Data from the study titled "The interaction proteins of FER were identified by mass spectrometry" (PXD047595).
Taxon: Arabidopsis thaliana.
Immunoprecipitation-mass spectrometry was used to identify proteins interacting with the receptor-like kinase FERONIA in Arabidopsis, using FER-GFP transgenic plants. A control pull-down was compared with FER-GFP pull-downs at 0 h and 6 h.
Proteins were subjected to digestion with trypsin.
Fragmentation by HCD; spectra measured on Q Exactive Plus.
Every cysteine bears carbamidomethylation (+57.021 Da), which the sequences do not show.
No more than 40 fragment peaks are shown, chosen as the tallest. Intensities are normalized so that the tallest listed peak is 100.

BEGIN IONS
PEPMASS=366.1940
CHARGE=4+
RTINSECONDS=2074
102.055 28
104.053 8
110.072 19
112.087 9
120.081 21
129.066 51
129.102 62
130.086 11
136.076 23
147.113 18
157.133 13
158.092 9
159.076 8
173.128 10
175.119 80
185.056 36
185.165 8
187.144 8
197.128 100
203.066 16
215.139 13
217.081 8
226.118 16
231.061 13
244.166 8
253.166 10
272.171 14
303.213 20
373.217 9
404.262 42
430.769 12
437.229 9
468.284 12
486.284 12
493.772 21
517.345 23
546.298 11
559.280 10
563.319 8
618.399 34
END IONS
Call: EIDDENKTLTKR
Certainty: firm, 99%
Mods: none; Theoretical neutral mass: 1460.7471 Da; Matched intensity: 33%; Bond coverage: 6 of 11; Neutral mass: 1460.747 Da; Stretches of unproven order: E1-E5, N6-K7
Peak assignments: a1 at 102.06; R-NH3 immonium at 112.09; y1-NH3 at 158.09; y1 at 175.12; a2 at 215.14; y2 at 303.21; y3 at 404.26; y7++ at 430.77; y8-H2O++ at 486.28; y4 at 517.35; y5 at 618.40